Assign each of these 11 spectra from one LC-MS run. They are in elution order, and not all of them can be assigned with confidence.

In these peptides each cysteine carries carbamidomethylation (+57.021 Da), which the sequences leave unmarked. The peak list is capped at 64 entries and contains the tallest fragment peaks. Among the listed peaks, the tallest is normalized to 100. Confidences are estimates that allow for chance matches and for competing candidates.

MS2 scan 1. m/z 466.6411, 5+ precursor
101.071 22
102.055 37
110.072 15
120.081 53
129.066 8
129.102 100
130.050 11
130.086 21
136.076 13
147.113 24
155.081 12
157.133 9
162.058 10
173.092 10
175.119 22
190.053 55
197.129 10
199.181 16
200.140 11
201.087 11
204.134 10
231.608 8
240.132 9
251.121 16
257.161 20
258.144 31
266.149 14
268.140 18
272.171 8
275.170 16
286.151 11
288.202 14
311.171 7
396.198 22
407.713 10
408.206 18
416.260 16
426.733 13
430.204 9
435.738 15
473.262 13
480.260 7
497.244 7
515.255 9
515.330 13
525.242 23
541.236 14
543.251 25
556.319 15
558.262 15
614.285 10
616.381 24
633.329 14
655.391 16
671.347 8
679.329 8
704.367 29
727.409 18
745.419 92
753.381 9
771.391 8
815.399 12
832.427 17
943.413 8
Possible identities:
#1 ERQEAEEAKEALLQASRDQK (prob. 99%)
Peak annotations:
ion	m/z
y1	147.113
y2	275.170
y5	633.329
y6	704.367
y7	832.427
y8^2	473.262
b2	286.151
b4	543.251
b5	614.285
b8	943.413
y1-H2O	129.102
y1-NH3	130.086
y2-H2O	257.161
y2-NH3	258.144
y7-NH3	815.399
y7-H2O^2	407.713
y7-NH3^2	408.206
y10-H2O^2	556.319
b2-H2O	268.140
b3-H2O	396.198
b4-H2O	525.242
a1	102.055
a4	515.255
int ASRD	430.204
imm. Q	101.071

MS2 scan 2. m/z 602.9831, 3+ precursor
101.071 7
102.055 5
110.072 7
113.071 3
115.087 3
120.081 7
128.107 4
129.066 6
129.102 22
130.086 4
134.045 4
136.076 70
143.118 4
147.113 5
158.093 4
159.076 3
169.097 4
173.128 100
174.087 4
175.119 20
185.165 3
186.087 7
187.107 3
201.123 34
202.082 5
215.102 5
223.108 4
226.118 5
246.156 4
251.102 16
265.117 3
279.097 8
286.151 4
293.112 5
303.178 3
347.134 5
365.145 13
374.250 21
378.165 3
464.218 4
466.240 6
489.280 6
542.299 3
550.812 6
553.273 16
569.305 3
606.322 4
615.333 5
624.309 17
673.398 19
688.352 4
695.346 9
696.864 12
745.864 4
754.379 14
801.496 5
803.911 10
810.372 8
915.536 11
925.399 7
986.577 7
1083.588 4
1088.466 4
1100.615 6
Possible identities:
#1 SLVDYENANKALDKAR (prob. 99%)
Peak annotations:
ion	m/z
y1	175.119
y2	246.156
y3	374.250
y4	489.280
y6	673.398
y7	801.496
y8	915.536
y9	986.577
y10	1100.615
y10^2	550.812
y11^2	615.333
y12^2	696.864
y13^2	754.379
y14^2	803.911
b2	201.123
y1-NH3	158.093
y10-NH3	1083.588
y10-NH3^2	542.299
y11-H2O^2	606.322
y12-NH3^2	688.352
y13-NH3^2	745.864
a2	173.128
int NA	186.087
int VD-CO	187.107
int VD	215.102
int DY-CO	251.102
int YE-CO	265.117
int DY	279.097
int YE	293.112
int VDY	378.165
imm. E	102.055
imm. Y	136.076

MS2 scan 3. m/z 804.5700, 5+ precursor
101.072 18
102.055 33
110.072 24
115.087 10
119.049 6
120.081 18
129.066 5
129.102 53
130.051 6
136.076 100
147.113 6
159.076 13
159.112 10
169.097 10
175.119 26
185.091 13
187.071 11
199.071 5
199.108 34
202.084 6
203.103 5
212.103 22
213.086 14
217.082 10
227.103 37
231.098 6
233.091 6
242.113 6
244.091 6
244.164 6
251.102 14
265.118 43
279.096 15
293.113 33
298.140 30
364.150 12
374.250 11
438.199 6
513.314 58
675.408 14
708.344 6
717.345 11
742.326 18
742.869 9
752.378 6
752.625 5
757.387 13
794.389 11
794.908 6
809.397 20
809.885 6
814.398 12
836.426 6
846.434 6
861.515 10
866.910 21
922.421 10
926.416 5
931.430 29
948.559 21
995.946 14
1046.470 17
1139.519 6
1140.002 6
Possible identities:
#1 YEATSVQQKVNFSEEGETEEDDQDSSHSSVTTVKAR picked at isotope +1 (prob. 90%)
Peak annotations:
ion	m/z
y1	175.119
y3	374.250
y6	675.408
y8	861.515
y9	948.559
y15^2	809.397
y16^2	866.910
y17^2	931.430
y18^2	995.946
y19^2	1046.470
y21^2	1139.519
b2	293.113
b3	364.150
y14-H2O^2	742.869
y17-H2O^2	922.421
a2	265.118
int EG-CO	159.076
int TT-H2O	185.091
int EG	187.071
int SE-H2O	199.071
int TT	203.103
int ET-H2O	213.086
int SE	217.082
int ET	231.098
int DQ	244.091
imm. Q	101.072
imm. E	102.055
imm. H	110.072
imm. F	120.081
imm. Y	136.076

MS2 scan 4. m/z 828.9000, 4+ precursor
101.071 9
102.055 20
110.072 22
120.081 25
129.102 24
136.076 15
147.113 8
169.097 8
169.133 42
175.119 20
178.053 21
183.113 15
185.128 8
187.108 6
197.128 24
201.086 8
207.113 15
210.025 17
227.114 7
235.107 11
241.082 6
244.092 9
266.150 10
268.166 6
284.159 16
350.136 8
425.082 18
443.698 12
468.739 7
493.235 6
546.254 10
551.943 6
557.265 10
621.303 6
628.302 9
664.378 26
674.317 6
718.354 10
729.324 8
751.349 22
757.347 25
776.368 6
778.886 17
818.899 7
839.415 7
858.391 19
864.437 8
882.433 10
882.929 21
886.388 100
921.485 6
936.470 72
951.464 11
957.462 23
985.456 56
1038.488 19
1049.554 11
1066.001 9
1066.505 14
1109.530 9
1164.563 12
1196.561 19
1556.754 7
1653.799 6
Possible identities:
#1 SRPSEAEEVPVSFDQPPEGSHLPCYNKVR picked at isotope +1 (prob. 90%)
Peak annotations:
ion	m/z
y1	175.119
y6	839.415
y7	936.470
y7^2	468.739
y8	1049.554
y13	1556.754
y13^2	778.886
y14	1653.799
y14^3	551.943
y18^2	1066.001
y20^3	776.368
b5	557.265
b6	628.302
b7	757.347
b8	886.388
b8^2	443.698
b9	985.456
b9^2	493.235
y14-NH3^2	818.899
y15-H2O^2	882.433
y15-NH3^2	882.929
b2-NH3	227.114
b11-NH3	1164.563
a8	858.391
a9	957.462
int VS-H2O	169.097
int VP-CO	169.133
int VS	187.108
int VP	197.128
int EA	201.086
int SF-CO	207.113
int SF	235.107
int DQ	244.092
int PVS-H2O	266.150
int PVS	284.159
int SFD	350.136
int PVSFD	546.254
int PVSFDQ	674.317
imm. Q	101.071
imm. E	102.055
imm. H	110.072
imm. F	120.081
imm. Y	136.076
y18^2 13C	1066.505

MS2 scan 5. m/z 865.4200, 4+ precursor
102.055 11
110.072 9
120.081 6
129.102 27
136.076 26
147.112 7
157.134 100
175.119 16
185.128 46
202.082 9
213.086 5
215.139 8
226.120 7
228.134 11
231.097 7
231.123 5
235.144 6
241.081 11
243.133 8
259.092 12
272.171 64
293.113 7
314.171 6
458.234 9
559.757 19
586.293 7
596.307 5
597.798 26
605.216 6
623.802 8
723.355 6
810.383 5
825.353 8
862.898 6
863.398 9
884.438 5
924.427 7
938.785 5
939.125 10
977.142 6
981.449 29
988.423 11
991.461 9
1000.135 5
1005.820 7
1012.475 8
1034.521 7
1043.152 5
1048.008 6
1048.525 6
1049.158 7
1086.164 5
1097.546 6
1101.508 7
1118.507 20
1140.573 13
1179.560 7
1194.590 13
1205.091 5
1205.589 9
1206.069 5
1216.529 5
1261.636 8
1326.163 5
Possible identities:
#1 ALEESNYELEGKIKEWYEKHGNSHQGEPR picked at isotope +1 (prob. 90%)
Peak annotations:
ion	m/z
y1	175.119
y2	272.171
y4	458.234
y5	586.293
y6	723.355
y7	810.383
y8	924.427
y9	981.449
y10	1118.507
y10^2	559.757
y11^2	623.802
y14^2	862.898
y16^2	991.461
y17^2	1048.008
y19^2	1140.573
y20^2	1205.091
y21^2	1261.636
y22^2	1326.163
y22^3	884.438
y23^3	938.785
y25^3	1005.820
b2	185.128
b3	314.171
a2	157.134
int SN	202.082
int LE-CO	215.139
int EE-CO	231.097
int EE-H2O	241.081
int LE	243.133
int EE	259.092
int YE	293.113
imm. E	102.055
imm. H	110.072
imm. Y	136.076
y14^2 13C	863.398
y23^3 13C	939.125
y20^2 13C	1205.589

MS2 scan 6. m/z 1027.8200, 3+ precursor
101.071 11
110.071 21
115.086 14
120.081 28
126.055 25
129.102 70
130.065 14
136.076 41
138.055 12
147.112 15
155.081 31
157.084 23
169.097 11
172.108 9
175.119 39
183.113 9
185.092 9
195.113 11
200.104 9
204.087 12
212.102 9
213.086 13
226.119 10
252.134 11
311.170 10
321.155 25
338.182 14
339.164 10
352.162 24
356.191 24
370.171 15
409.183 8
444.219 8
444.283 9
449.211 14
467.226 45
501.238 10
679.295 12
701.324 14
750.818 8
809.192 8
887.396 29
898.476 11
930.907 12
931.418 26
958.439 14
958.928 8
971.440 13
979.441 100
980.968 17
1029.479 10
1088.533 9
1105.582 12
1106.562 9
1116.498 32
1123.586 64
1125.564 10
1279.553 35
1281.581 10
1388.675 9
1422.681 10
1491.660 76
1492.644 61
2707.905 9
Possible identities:
#1 KQAQVATGGGPGAPPGSQPDYSAAWAEYYR picked at isotope +1 (prob. 90%)
Peak annotations:
ion	m/z
y1	175.119
y2	338.182
y3	501.238
y5	701.324
y6	887.396
y7	958.439
y8	1029.479
y9	1116.498
y10	1279.553
y12	1491.660
y16^2	930.907
y17^2	979.441
b10	898.476
b13	1123.586
y2-NH3	321.155
b2-H2O^2	120.081
b3-NH3	311.170
b13-H2O	1105.582
b13-NH3	1106.562
b24-H2O^2	1088.533
b27-H2O^2	1281.581
int GP	155.081
int AP	169.097
int QA-CO	172.108
int PD-CO	185.092
int PP	195.113
int QA	200.104
int GGP	212.102
int PD	213.086
int QP	226.119
int PPG	252.134
int PPGS	339.164
int PGSQ	370.171
int PPGSQ	467.226
imm. Q	101.071
imm. Y	136.076

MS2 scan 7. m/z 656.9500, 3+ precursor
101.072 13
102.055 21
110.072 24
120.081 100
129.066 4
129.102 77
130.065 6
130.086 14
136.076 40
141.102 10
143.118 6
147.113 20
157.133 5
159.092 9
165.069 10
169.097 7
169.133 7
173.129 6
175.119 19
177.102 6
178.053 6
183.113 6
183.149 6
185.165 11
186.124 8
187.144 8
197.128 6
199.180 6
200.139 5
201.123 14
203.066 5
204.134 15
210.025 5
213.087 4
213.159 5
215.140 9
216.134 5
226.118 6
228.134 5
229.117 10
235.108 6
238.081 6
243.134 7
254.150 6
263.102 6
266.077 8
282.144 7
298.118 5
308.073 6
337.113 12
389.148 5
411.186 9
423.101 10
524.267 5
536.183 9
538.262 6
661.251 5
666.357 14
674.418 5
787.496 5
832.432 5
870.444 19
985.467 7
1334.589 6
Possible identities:
#1 M(ox)CDLVSDFDGFSERFK (prob. 90%)
Peak annotations:
ion	m/z
y1	147.113
y5	666.357
y7	870.444
y8	985.467
y11	1334.589
b2	308.073
b3	423.101
b4	536.183
y1-H2O	129.102
y1-NH3	130.086
int CDL	389.148
imm. E	102.055
imm. F	120.081

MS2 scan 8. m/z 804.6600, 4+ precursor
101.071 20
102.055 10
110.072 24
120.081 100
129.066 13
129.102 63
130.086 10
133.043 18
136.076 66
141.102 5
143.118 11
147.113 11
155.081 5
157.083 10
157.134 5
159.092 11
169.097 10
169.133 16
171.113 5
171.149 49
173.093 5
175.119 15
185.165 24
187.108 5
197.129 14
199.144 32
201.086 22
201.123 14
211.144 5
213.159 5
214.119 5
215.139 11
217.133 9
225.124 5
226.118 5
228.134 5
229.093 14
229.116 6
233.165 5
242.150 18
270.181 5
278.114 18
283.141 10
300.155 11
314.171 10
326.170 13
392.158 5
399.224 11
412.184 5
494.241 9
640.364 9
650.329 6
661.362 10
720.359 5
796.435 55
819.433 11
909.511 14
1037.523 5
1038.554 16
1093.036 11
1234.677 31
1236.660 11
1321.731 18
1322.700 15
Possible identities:
#1 VVAELQAGTCFINNYNVSPVELPFGGYKK picked at isotope +1 (prob. 30%)
#2 VVAELQAGTCFIN(deam)NYNVSPVELPFGGYKK (prob. 20%)
#3 VVAELQAGTCFINN(deam)YNVSPVELPFGGYKK (prob. 20%)
#4 VVAELQAGTCFINNYN(deam)VSPVELPFGGYKK (prob. 20%)
Peak annotations under the best match:
ion	m/z
y1	147.113
y7	796.435
y8	909.511
y9	1038.554
y11	1234.677
y12^2	661.362
b2	199.144
b3	270.181
b4	399.224
b6	640.364
y1-H2O	129.102
y1-NH3	130.086
a2	171.149
int AG	129.066
int VA-CO	143.118
int VS-H2O	169.097
int PV-CO	169.133
int VA	171.113
int AE-CO	173.093
int VS	187.108
int PV	197.129
int AE	201.086
int VE-CO	201.123
int LP	211.144
int NV	214.119
int IN	228.134
int NN	229.093
int VE	229.116
int LQ	242.150
int NY	278.114
int VAE	300.155
int AEL	314.171
int PVE	326.170
int NNY	392.158
int PFGGYK	650.329
imm. Q	101.071
imm. E	102.055
imm. F	120.081
imm. C(cam)	133.043
imm. Y	136.076

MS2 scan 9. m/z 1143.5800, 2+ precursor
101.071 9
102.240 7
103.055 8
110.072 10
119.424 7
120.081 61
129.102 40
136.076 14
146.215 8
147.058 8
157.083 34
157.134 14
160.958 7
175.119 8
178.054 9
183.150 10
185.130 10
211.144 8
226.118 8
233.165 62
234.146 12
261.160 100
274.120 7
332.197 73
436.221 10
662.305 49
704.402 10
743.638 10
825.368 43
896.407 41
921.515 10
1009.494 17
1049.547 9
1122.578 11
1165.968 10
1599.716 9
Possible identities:
#1 FLAITTDCLQILAYGNQESK picked at isotope +1 (prob. 90%)
Peak annotations:
ion	m/z
y2	234.146
y6	662.305
y7	825.368
y8	896.407
y9	1009.494
y10	1122.578
b2	261.160
b3	332.197
y1-H2O	129.102
a2	233.165
int LA-CO	157.134
int LA	185.130
int CL	274.120
imm. Q	101.071
imm. F	120.081
imm. Y	136.076

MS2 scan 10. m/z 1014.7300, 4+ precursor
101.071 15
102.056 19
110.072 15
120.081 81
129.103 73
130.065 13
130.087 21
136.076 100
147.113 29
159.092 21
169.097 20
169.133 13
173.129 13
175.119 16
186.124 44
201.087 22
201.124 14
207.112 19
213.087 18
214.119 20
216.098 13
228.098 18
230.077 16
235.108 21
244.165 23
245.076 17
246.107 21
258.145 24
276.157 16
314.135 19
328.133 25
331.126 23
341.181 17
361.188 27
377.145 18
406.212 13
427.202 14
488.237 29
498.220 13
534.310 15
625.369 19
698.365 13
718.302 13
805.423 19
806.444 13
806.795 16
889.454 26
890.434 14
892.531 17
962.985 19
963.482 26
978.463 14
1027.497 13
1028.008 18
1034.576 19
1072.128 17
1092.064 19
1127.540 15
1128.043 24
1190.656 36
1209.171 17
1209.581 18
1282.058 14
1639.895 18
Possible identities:
#1 SGTIFDN(deam)FLITNDEAYAEEFGNETWGVTKAAEKQMK (prob. 40%)
#2 SGTIFDNFLITNDEAYAEEFGNETWGVTKAAEKQMK picked at isotope +1 (prob. 35%)
#3 SGTIFDNFLITN(deam)DEAYAEEFGNETWGVTKAAEKQMK (prob. 10%)
Peak annotations under the best match:
ion	m/z
y1	147.113
y3	406.212
y4	534.310
y7	805.423
y9	1034.576
y11	1190.656
y16^2	889.454
y17^2	962.985
y18^2	1027.497
y20^2	1127.540
b3	246.107
y1-H2O	129.103
y1-NH3	130.087
b3-H2O	228.098
b4-H2O	341.181
b7-H2O	718.302
b9-H2O	978.463
int GVT	258.145
int TND	331.126
imm. Q	101.071
imm. E	102.056
imm. F	120.081
imm. Y	136.076
imm. W	159.092
y17^2 13C	963.482
y20^2 13C	1128.043

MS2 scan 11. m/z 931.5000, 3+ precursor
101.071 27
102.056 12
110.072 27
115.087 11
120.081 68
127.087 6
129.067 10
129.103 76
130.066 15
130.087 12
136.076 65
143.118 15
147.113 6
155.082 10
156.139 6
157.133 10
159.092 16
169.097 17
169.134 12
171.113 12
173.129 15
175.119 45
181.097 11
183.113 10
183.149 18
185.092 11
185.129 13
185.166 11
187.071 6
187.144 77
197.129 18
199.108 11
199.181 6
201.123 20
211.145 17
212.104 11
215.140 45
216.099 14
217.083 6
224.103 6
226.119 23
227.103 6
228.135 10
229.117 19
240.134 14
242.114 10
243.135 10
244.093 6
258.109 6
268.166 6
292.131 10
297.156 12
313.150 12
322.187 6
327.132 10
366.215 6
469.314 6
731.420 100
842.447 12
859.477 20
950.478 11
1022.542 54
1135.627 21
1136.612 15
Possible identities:
#1 TLESQAVETEKVLDIIYQPQAIFR picked at isotope +1 (prob. 85%)
Peak annotations:
ion	m/z
y1	175.119
y2	322.187
y6	731.420
y6^2	366.215
y7	859.477
y8	1022.542
y9	1135.627
b2	215.140
y7-NH3	842.447
b2-H2O	197.129
a2	187.144
int AV-CO	143.118
int AI-CO	157.133
int AV	171.113
int AI	185.129
int VE-CO	201.123
int SQ	216.099
int ES	217.083
int QP	226.119
int VE	229.117
int LE	243.135
int YQ	292.131
int PQA	297.156
imm. Q	101.071
imm. E	102.056
imm. F	120.081
imm. Y	136.076

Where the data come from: Sample origin: Homo sapiens. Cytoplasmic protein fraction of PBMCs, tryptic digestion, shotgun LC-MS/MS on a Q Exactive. Sample details: material: peripheral blood mononuclear cells; treatment: inflammatory stimulation; extract: cytoplasmic protein fraction; method: Q Exactive, shotgun LC-MS/MS. The proteins had been digested by trypsin. Which fragmentation method? HCD.